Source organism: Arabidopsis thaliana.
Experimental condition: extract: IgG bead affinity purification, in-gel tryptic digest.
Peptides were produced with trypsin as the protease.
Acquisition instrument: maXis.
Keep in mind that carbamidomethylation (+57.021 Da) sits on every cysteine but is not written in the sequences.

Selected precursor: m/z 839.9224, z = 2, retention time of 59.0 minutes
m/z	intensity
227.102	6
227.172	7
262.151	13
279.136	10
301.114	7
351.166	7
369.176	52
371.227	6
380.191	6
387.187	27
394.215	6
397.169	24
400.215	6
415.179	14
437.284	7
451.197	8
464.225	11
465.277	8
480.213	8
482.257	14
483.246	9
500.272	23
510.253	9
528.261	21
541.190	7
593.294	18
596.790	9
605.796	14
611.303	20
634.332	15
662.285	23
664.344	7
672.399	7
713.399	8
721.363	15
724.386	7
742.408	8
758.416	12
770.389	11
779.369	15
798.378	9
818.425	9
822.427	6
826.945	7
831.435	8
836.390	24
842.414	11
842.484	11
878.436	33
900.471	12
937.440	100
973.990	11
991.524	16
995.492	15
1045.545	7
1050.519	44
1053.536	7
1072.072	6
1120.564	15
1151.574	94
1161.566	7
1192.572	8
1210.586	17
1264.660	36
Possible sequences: {"EN(+0.98)GIITLTDSGIGMTR": "very likely, 85%"}
Precursor error: +3.5 ppm
Bonds covered: 8 of 15
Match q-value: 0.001
Measured neutral mass: 1677.830 Da
Stretches of unproven order: E1-I4, G11-I12, G13-R16
Peak annotations: 464.225 = y4 | 634.332 = y6 | 721.363 = y7 | 836.390 = y8 | 937.440 = y9 | 1050.519 = y10 | 1151.574 = y11 | 1264.660 = y12 | 415.179 = b4 | 528.261 = b5 | 742.408 = b7 | 397.169 = b4-18 | 510.253 = b5-18 | 611.303 = b6-18 | 724.386 = b7-18 | 387.187 = a4 | 500.272 = a5 | 227.172 = int. II